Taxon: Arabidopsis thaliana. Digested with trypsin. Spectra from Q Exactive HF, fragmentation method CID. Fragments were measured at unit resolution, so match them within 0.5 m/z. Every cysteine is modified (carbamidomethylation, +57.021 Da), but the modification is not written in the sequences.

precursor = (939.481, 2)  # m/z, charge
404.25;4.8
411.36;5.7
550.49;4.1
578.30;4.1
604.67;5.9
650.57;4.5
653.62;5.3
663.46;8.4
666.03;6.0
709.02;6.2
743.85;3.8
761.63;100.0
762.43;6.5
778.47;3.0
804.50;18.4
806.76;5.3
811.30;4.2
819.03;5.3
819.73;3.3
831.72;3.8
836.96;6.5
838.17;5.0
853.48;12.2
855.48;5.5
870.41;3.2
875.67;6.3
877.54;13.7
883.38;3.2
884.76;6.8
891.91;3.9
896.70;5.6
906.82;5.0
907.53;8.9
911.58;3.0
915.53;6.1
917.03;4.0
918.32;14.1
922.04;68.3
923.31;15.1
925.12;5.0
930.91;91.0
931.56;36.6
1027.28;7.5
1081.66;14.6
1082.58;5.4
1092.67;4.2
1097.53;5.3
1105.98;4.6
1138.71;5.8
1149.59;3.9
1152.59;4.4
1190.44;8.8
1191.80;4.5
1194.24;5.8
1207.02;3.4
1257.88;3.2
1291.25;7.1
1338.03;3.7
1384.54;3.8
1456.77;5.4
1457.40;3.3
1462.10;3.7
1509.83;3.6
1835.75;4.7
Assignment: QLDSSRVQSAMASIAASR
Confidence in the match: 99%
Formula: C75H132N26O28S | Theoretical neutral mass: 1876.9425 Da | Matched intensity: 36% | Cleavages seen: 7 of 17 | Species: Arabidopsis thaliana | Neutral mass: 1876.947 Da | Residues whose order the peaks leave open: S4-R6, Q8-S9, A10-I14, A15-R18
Identified fragments: {"761.63": "y_15++", "930.91": "p-H2O++", "877.54": "y_9", "875.67": "y_17++", "1456.77": "b_14-H2O", "819.03": "y_16++", "404.25": "y_4", "1191.80": "y_12", "1092.67": "y_11"}